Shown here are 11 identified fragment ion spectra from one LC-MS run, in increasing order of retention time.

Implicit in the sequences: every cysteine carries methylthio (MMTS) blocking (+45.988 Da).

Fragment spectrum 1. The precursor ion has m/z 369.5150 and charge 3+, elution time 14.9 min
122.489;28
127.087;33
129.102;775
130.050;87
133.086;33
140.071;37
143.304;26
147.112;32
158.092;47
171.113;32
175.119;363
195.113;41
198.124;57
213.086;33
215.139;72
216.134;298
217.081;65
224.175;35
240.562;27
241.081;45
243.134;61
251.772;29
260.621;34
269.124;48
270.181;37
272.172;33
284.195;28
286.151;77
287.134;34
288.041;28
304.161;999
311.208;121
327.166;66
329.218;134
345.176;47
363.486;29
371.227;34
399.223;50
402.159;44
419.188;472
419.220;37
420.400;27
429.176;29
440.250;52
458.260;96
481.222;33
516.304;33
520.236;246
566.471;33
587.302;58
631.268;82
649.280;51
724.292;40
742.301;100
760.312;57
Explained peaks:
m/z 175.119: y(1)
m/z 304.161: y(2)
m/z 419.188: y(3)
m/z 520.236: y(4)
m/z 260.621: y(4)++
m/z 649.280: y(5)
m/z 216.134: b(2)
m/z 329.218: b(3)
m/z 458.260: b(4)
m/z 587.302: b(5)
m/z 158.092: y(1)-NH3
m/z 286.151: y(2)-H2O
m/z 287.134: y(2)-NH3
m/z 402.159: y(3)-NH3
m/z 631.268: y(5)-H2O
m/z 760.312: y(6)-H2O
m/z 198.124: b(2)-H2O
m/z 311.208: b(3)-H2O
m/z 440.250: b(4)-H2O
m/z 215.139: internal IE-CO
m/z 217.081: internal TD
m/z 243.134: internal IE
m/z 371.227: internal KIE
Candidate: SKIEETDER
ID confidence: secure, 99%

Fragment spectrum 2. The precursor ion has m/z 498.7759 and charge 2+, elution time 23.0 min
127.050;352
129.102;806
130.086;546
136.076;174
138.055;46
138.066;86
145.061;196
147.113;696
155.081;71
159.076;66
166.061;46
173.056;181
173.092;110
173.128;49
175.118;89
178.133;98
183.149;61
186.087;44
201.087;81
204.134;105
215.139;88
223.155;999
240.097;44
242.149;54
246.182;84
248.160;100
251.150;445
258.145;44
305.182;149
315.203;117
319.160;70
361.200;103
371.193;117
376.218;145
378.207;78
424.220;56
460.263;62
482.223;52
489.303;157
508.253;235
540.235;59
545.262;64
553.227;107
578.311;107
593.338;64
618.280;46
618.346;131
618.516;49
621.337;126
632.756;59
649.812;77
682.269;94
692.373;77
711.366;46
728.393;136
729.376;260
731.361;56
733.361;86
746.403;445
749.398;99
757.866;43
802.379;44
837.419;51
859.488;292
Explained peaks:
m/z 147.113: y(1)
m/z 248.160: y(2)
m/z 305.182: y(3)
m/z 376.218: y(4)
m/z 489.303: y(5)
m/z 618.346: y(6)
m/z 746.403: y(7)
m/z 859.488: y(8)
m/z 251.150: b(2)
m/z 508.253: b(4)
m/z 621.337: b(5)
m/z 692.373: b(6)
m/z 749.398: b(7)
m/z 129.102: y(1)-H2O
m/z 130.086: y(1)-NH3
m/z 728.393: y(7)-H2O
m/z 729.376: y(7)-NH3
m/z 361.200: b(3)-H2O
m/z 223.155: a(2)
m/z 593.338: a(5)
m/z 159.076: internal GT
m/z 242.149: internal IQ
m/z 371.193: internal IQE
Candidate: HIQELAGTK
ID confidence: secure, 99%

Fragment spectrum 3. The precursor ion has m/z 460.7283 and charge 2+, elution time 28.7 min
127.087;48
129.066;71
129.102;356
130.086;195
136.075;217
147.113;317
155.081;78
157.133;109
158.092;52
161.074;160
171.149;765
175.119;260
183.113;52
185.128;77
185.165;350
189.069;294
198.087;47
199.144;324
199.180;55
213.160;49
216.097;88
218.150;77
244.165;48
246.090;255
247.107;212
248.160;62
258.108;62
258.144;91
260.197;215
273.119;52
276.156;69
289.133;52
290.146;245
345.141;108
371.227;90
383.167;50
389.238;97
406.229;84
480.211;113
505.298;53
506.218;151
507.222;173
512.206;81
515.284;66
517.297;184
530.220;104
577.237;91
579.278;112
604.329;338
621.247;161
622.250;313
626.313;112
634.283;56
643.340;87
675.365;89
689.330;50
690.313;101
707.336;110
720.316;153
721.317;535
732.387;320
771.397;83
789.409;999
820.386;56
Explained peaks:
m/z 147.113: y(1)
m/z 260.197: y(2)
m/z 389.238: y(3)
m/z 517.297: y(5)
m/z 604.329: y(6)
m/z 675.365: y(7)
m/z 732.387: y(8)
m/z 789.409: y(9)
m/z 189.069: b(2)
m/z 246.090: b(3)
m/z 129.102: y(1)-H2O
m/z 130.086: y(1)-NH3
m/z 371.227: y(3)-H2O
m/z 771.397: y(9)-H2O
m/z 161.074: a(2)
m/z 198.087: internal GAS-H2O
m/z 216.097: internal GAS
m/z 258.108: internal GAE
m/z 273.119: internal GGAS
m/z 345.141: internal SGAE
Candidate: MGGASGAELK
ID confidence: secure, 99%

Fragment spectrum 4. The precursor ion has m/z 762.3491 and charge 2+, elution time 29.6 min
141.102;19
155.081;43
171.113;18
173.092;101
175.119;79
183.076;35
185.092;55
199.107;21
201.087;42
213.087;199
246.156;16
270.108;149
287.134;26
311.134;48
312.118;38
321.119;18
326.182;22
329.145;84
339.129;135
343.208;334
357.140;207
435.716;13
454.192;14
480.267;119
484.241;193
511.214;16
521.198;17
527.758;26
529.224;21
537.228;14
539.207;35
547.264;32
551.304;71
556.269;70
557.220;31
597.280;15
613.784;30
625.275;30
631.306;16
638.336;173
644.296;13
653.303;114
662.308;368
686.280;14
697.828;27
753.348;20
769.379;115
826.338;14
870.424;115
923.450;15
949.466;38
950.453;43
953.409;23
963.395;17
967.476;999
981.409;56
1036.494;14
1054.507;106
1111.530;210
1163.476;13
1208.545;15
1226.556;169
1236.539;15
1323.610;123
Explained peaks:
m/z 175.119: y(1)
m/z 246.156: y(2)
m/z 343.208: y(3)
m/z 480.267: y(4)
m/z 551.304: y(5)
m/z 638.336: y(6)
m/z 769.379: y(7)
m/z 870.424: y(8)
m/z 435.716: y(8)++
m/z 967.476: y(9)
m/z 484.241: y(9)++
m/z 1054.507: y(10)
m/z 527.758: y(10)++
m/z 1111.530: y(11)
m/z 556.269: y(11)++
m/z 1226.556: y(12)
m/z 613.784: y(12)++
m/z 1323.610: y(13)
m/z 662.308: y(13)++
m/z 697.828: y(14)++
m/z 201.087: b(2)
m/z 557.220: b(6)
m/z 326.182: y(3)-NH3
m/z 949.466: y(9)-H2O
m/z 950.453: y(9)-NH3
m/z 1036.494: y(10)-H2O
m/z 547.264: y(11)-H2O++
m/z 1208.545: y(12)-H2O
m/z 653.303: y(13)-H2O++
m/z 183.076: b(2)-H2O
m/z 539.207: b(6)-H2O
m/z 1163.476: b(12)-H2O
m/z 173.092: a(2)
m/z 529.224: a(6)
m/z 753.348: p-H2O++
m/z 171.113: internal PT-CO
m/z 185.092: internal SP
m/z 199.107: internal PT
m/z 213.087: internal PD
m/z 270.108: internal PDG
m/z 357.140: internal PDGS
m/z 454.192: internal PDGSP
m/z 625.275: internal PTMSAH
Candidate: EAPDGSPTMSAHPAR
ID confidence: secure, 99%

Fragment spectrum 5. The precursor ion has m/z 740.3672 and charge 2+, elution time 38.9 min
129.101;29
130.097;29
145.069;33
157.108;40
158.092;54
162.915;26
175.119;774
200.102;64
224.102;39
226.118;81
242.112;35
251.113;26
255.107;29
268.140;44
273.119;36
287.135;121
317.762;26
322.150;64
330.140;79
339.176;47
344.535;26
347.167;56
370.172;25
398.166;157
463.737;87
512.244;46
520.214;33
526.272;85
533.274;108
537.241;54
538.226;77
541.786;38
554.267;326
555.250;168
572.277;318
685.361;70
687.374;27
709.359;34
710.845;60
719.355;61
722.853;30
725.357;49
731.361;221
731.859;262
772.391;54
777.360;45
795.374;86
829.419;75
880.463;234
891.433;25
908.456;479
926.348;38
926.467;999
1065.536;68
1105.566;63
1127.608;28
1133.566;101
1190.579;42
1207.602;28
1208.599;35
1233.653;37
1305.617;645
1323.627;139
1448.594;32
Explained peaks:
m/z 175.119: y(1)
m/z 347.167: y(3)
m/z 572.277: y(5)
m/z 685.361: y(6)
m/z 772.391: y(7)
m/z 829.419: y(8)
m/z 926.467: y(9)
m/z 463.737: y(9)++
m/z 541.786: y(10)++
m/z 398.166: b(4)
m/z 554.267: b(5)
m/z 795.374: b(8)
m/z 908.456: b(9)
m/z 1133.566: b(11)
m/z 1190.579: b(12)
m/z 1305.617: b(13)
m/z 157.108: y(1)-H2O
m/z 158.092: y(1)-NH3
m/z 273.119: y(2)-NH3
m/z 330.140: y(3)-NH3
m/z 555.250: y(5)-NH3
m/z 1065.536: y(10)-NH3
m/z 533.274: y(10)-NH3++
m/z 537.241: b(5)-NH3
m/z 777.360: b(8)-H2O
m/z 891.433: b(9)-NH3
m/z 242.112: a(3)
m/z 370.172: a(4)
m/z 526.272: a(5)
m/z 880.463: a(9)
m/z 1105.566: a(11)
m/z 731.361: p-H2O++
m/z 731.859: p-NH3++
m/z 200.102: internal AQ
m/z 226.118: internal PQ
m/z 287.135: internal SAQ
Candidate: [-17.0265]-QSAQRPGSLPQGDR
ID confidence: secure, 99%

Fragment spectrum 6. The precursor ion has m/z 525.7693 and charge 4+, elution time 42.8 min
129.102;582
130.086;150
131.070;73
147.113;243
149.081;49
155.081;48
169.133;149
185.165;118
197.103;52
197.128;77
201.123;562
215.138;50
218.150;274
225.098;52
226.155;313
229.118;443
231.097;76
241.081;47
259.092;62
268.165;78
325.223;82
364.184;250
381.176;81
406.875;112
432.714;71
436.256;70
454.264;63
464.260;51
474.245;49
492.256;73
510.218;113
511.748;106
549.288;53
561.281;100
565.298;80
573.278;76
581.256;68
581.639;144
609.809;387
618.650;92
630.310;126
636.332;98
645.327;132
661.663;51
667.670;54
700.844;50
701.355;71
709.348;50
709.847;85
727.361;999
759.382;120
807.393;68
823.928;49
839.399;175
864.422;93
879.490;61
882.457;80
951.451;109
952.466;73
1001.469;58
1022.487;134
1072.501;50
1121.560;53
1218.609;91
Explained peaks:
m/z 147.113: y(1)
m/z 218.150: y(2)
m/z 630.310: y(6)
m/z 727.361: y(7)
m/z 364.184: y(7)++
m/z 864.422: y(8)
m/z 432.714: y(8)++
m/z 951.451: y(9)
m/z 1022.487: y(10)
m/z 511.748: y(10)++
m/z 1121.560: y(11)
m/z 561.281: y(11)++
m/z 1218.609: y(12)
m/z 609.809: y(12)++
m/z 406.875: y(12)+++
m/z 645.327: y(13)++
m/z 709.847: y(14)++
m/z 759.382: y(15)++
m/z 549.288: y(16)+++
m/z 581.639: y(17)+++
m/z 667.670: y(19)+++
m/z 229.118: b(2)
m/z 882.457: b(8)
m/z 129.102: y(1)-H2O
m/z 130.086: y(1)-NH3
m/z 709.348: y(7)-H2O
m/z 700.844: y(14)-H2O++
m/z 565.298: b(5)-H2O
m/z 201.123: a(2)
m/z 155.081: internal PG
m/z 169.133: internal PV-CO
m/z 197.103: internal SH-CO
m/z 197.128: internal PV
m/z 225.098: internal SH
m/z 226.155: internal PK
m/z 231.097: internal EE-CO
m/z 241.081: internal EE-H2O
m/z 259.092: internal EE
m/z 268.165: internal APV
m/z 325.223: internal PKV
m/z 381.176: internal PGPE
m/z 454.264: internal EPKV
m/z 492.256: internal PVASH
m/z 510.218: internal PGPEE
m/z 581.256: internal PGPEEA
Candidate: VEEPKVEAPVASHPGPEEAK
ID confidence: secure, 99%

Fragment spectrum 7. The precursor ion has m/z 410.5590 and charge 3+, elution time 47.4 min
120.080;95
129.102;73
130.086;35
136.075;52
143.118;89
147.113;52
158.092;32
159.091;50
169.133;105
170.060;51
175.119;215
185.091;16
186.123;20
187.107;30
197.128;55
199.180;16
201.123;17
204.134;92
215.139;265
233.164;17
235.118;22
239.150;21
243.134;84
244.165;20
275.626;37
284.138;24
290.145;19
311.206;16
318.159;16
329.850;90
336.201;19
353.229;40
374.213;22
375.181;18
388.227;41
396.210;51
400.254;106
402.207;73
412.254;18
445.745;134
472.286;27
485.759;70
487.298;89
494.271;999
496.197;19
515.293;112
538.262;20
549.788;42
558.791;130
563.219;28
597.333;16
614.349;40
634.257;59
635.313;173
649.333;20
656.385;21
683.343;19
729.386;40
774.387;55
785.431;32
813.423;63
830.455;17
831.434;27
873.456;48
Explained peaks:
m/z 175.119: y(1)
m/z 538.262: y(4)
m/z 635.313: y(5)
m/z 318.159: y(5)++
m/z 396.210: y(6)++
m/z 445.745: y(7)++
m/z 494.271: y(8)++
m/z 329.850: y(8)+++
m/z 558.791: y(9)++
m/z 243.134: b(2)
m/z 158.092: y(1)-NH3
m/z 774.387: y(6)-NH3
m/z 873.456: y(7)-NH3
m/z 485.759: y(8)-NH3++
m/z 549.788: y(9)-H2O++
m/z 215.139: a(2)
m/z 169.133: internal PV-CO
m/z 185.091: internal PS
m/z 197.128: internal PV
m/z 353.229: internal PVR
m/z 120.080: imm. F
Candidate: IEPVRPSFER
ID confidence: secure, 99%

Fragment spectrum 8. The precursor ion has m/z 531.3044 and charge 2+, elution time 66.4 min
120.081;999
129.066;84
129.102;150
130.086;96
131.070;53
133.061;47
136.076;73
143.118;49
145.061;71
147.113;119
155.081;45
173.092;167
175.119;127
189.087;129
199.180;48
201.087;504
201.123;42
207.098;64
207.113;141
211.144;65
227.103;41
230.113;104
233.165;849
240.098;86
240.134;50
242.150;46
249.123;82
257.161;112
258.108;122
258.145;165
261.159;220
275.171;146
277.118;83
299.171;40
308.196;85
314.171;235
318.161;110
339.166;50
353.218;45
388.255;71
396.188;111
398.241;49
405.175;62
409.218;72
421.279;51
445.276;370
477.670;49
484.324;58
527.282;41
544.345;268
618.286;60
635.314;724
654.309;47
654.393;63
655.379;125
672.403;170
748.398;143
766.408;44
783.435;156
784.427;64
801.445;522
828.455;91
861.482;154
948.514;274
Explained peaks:
m/z 147.113: y(1)
m/z 275.171: y(2)
m/z 388.255: y(3)
m/z 445.276: y(4)
m/z 544.345: y(5)
m/z 672.403: y(6)
m/z 801.445: y(7)
m/z 948.514: y(8)
m/z 261.159: b(2)
m/z 129.102: y(1)-H2O
m/z 130.086: y(1)-NH3
m/z 257.161: y(2)-H2O
m/z 258.145: y(2)-NH3
m/z 655.379: y(6)-NH3
m/z 783.435: y(7)-H2O
m/z 233.165: a(2)
m/z 230.113: internal EQ-CO
m/z 240.098: internal EQ-H2O
m/z 242.150: internal LQ
m/z 249.123: internal FE-CO
m/z 258.108: internal EQ
m/z 277.118: internal FE
m/z 299.171: internal GLQ
m/z 398.241: internal QVGL
m/z 405.175: internal FEQ
m/z 120.081: imm. F
Candidate: LFEQVGLQK
ID confidence: secure, 99%

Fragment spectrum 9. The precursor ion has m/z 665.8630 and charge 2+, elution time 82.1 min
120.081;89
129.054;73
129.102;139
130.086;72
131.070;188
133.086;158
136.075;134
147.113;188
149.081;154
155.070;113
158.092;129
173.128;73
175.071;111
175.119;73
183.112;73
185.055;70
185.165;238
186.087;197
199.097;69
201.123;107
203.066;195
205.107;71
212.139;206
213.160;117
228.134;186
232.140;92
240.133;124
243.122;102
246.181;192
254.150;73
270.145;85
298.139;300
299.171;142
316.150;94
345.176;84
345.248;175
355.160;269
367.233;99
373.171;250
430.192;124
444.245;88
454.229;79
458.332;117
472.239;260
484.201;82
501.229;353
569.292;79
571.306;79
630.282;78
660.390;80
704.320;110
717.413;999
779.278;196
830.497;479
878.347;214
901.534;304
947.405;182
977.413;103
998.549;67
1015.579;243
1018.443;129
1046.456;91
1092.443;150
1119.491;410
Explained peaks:
m/z 147.113: y(1)
m/z 246.181: y(2)
m/z 345.248: y(3)
m/z 458.332: y(4)
m/z 660.390: y(6)
m/z 717.413: y(7)
m/z 830.497: y(8)
m/z 901.534: y(9)
m/z 1015.579: y(10)
m/z 203.066: b(2)
m/z 316.150: b(3)
m/z 430.192: b(4)
m/z 501.229: b(5)
m/z 129.102: y(1)-H2O
m/z 130.086: y(1)-NH3
m/z 998.549: y(10)-NH3
m/z 185.055: b(2)-H2O
m/z 298.139: b(3)-H2O
m/z 484.201: b(5)-NH3
m/z 175.071: a(2)
m/z 158.092: internal NA-CO
m/z 173.128: internal SL-CO
m/z 183.112: internal SL-H2O
m/z 185.165: internal IV-CO
m/z 186.087: internal NA
m/z 201.123: internal SL
m/z 213.160: internal IV
m/z 228.134: internal LN
m/z 299.171: internal LNA
m/z 373.171: internal IGSD
Candidate: DSLNAIGSDIVVK
ID confidence: secure, 99%

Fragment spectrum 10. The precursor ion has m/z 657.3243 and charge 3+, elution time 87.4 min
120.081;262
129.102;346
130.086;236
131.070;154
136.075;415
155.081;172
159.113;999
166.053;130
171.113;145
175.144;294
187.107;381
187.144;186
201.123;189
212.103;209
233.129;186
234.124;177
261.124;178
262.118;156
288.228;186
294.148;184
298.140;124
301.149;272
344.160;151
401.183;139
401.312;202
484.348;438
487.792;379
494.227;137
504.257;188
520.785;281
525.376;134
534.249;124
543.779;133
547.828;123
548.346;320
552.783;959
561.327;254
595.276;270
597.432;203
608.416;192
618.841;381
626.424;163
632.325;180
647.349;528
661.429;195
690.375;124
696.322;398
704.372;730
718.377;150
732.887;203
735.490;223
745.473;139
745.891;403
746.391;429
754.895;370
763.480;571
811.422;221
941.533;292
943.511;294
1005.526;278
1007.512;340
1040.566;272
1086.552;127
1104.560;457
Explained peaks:
m/z 294.148: y(2)
m/z 494.227: y(4)
m/z 595.276: y(5)
m/z 298.140: y(5)++
m/z 696.322: y(6)
m/z 1007.512: y(9)
m/z 504.257: y(9)++
m/z 1104.560: y(10)
m/z 552.783: y(10)++
m/z 187.107: b(2)
m/z 301.149: b(3)
m/z 129.102: y(1)-H2O
m/z 130.086: y(1)-NH3
m/z 632.325: y(6)-CH4SO
m/z 943.511: y(9)-CH4SO
m/z 1040.566: y(10)-CH4SO
m/z 1086.552: y(10)-H2O
m/z 520.785: y(10)-CH4SO++
m/z 543.779: y(10)-H2O++
m/z 159.113: a(2)
m/z 120.081: imm. F
m/z 136.075: imm. Y
Candidate: SVNFGPYTPPTITTAEM[+15.9949]K
ID confidence: secure, 99%

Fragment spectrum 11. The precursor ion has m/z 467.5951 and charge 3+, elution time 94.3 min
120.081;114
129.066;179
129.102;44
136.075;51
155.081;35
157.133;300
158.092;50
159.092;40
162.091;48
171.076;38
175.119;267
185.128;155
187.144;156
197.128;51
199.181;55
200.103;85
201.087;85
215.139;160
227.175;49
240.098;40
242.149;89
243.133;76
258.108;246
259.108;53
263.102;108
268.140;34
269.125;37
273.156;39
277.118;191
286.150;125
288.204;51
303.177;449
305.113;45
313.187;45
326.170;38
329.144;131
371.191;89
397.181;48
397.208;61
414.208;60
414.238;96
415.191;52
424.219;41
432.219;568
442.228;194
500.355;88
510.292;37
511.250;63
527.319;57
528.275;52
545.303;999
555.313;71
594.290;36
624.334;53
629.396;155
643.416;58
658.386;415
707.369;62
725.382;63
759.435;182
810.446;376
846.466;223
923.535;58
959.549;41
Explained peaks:
m/z 175.119: y(1)
m/z 303.177: y(2)
m/z 432.219: y(3)
m/z 545.303: y(4)
m/z 273.156: y(4)++
m/z 658.386: y(5)
m/z 759.435: y(6)
m/z 846.466: y(7)
m/z 959.549: y(8)
m/z 185.128: b(2)
m/z 242.149: b(3)
m/z 313.187: b(4)
m/z 442.228: b(5)
m/z 555.313: b(6)
m/z 158.092: y(1)-NH3
m/z 286.150: y(2)-NH3
m/z 414.208: y(3)-H2O
m/z 415.191: y(3)-NH3
m/z 528.275: y(4)-NH3
m/z 424.219: b(5)-H2O
m/z 624.334: b(7)-H2O
m/z 725.382: b(8)-H2O
m/z 157.133: a(2)
m/z 527.319: a(6)
m/z 129.066: internal AG
m/z 187.144: internal TL-CO
m/z 197.128: internal TL-H2O
m/z 199.181: internal LL-CO
m/z 200.103: internal AGA
m/z 201.087: internal AE
m/z 215.139: internal TL
m/z 227.175: internal LL
m/z 240.098: internal EQ-H2O
m/z 243.133: internal EL
m/z 258.108: internal EQ
m/z 329.144: internal AGAE
m/z 371.191: internal LEQ
Candidate: LAGAELSTLLEQR
ID confidence: secure, 99%

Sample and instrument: The sample was taken from Marchantia polymorpha. Digestion was done with trypsin. The instrument was Orbitrap Exploris 480, and the fragmentation method was HCD.